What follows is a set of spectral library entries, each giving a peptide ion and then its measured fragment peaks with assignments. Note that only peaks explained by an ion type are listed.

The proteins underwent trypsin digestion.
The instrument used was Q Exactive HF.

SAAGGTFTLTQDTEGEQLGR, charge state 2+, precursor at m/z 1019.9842
BEGIN PEAKS
120.081 [48] immonium F,
131.082 [28] a2+,
158.094 [22] y1-NH3+,
159.076 [40] b2+,
175.118 [100] y1+,
212.103 [24] b3-H2O+,
216.099 [24] GGT internal,
221.128 [23] TF-CO internal,
230.114 [31] b3+,
232.140 [46] y2+,
249.122 [26] TF internal,
269.125 [47] b4-H2O+,
345.223 [29] y3+,
473.286 [33] y4+,
659.347 [80] y6+,
788.382 [46] y7+,
889.430 [84] y8+,
1004.462 [46] y9+,
1132.527 [41] y10+,
1233.570 [93] y11+,
1346.638 [43] y12+,
1447.695 [72] y13+,
1594.741 [26] y14+
END PEAKS
Posterior probability: 0.99

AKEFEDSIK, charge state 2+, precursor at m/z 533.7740
BEGIN PEAKS
120.081 [11] immonium F,
129.102 [100] y1-H2O+,
130.086 [12] y1-NH3+,
147.113 [13] y1+,
183.113 [4] b2-NH3+,
200.139 [9] b2+,
311.173 [3] b3-H2O+,
329.185 [5] b3+,
347.228 [7] y3+,
738.365 [5] y6+,
867.404 [6] y7+
END PEAKS
Posterior probability: 0.98

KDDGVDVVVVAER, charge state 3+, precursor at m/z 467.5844
BEGIN PEAKS
158.092 [19] y1-NH3+,
175.119 [100] y1+,
226.118 [14] b2-H2O+,
244.128 [16] b2+,
286.149 [13] y2-H2O+,
287.133 [13] y2-NH3+,
375.199 [52] y3+,
474.266 [86] y4+,
515.244 [23] b5+,
573.336 [99] y5+,
630.268 [40] b6+,
672.404 [15] y6+,
729.339 [39] b7+
END PEAKS
Posterior probability: 0.99

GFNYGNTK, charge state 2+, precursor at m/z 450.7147
BEGIN PEAKS
120.081 [100] immonium F,
129.102 [91] y1-H2O+,
130.087 [18] y1-NH3+,
136.076 [36] immonium Y,
147.113 [21] y1+,
177.102 [55] a2+,
205.097 [11] b2+,
248.160 [8] y2+,
419.226 [15] y4+,
582.290 [8] y5+,
679.301 [9] y6-NH3+,
696.332 [9] y6+
END PEAKS
Posterior probability: 0.99

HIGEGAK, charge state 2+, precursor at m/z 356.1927
BEGIN PEAKS
129.102 [100] y1-H2O+,
130.087 [56] y1-NH3+,
147.113 [62] y1+,
218.149 [7] y2+,
223.155 [59] a2+,
244.093 [11] GEG internal,
251.151 [24] b2+,
275.173 [14] y3+,
315.131 [6] GEGA internal,
419.201 [6] b4-H2O+,
461.234 [21] y5+,
476.228 [6] b5-H2O+,
574.319 [8] y6+
END PEAKS
Posterior probability: 0.98